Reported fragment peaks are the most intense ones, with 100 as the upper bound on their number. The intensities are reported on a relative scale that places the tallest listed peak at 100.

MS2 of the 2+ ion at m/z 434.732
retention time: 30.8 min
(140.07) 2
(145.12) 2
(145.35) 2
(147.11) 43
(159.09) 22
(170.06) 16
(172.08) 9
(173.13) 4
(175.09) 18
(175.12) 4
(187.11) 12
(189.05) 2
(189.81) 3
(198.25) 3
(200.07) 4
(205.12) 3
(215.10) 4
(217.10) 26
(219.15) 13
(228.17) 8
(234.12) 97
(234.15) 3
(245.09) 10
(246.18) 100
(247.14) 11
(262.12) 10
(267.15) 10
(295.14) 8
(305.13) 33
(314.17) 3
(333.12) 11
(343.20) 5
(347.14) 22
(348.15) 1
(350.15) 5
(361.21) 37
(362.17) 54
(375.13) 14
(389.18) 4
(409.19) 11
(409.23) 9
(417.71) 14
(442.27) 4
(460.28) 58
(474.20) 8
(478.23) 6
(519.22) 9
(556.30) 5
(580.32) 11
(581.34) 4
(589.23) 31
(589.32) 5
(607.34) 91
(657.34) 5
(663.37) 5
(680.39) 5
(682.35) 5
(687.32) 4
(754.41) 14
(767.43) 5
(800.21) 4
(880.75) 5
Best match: NFFVDVK - confident, 99%
Modified residues: none
Share of listed intensity explained: 63%
Backbone bonds with an ion: 6 of 6
Identified fragments: 147.11 y(1) | 187.11 int VD-CO | 215.10 int VD | 219.15 int FV-CO | 228.17 y(2)-H2O | 234.12 a(2) | 245.09 b(2)-NH3 | 246.18 y(2) | 247.14 int FV | 262.12 b(2) | 267.15 int FF-CO | 295.14 int FF | 314.17 int VDV | 343.20 y(3)-H2O | 361.21 y(3) | 362.17 int FVD | 409.19 b(3) | 442.27 y(4)-H2O | 460.28 y(4) | 607.34 y(5) | 754.41 y(6)

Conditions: Sample origin: Arabidopsis thaliana. Sample details: strain: PSB-D; material: cell suspension culture. Proteins were subjected to digestion with trypsin. The data come from Q Exactive.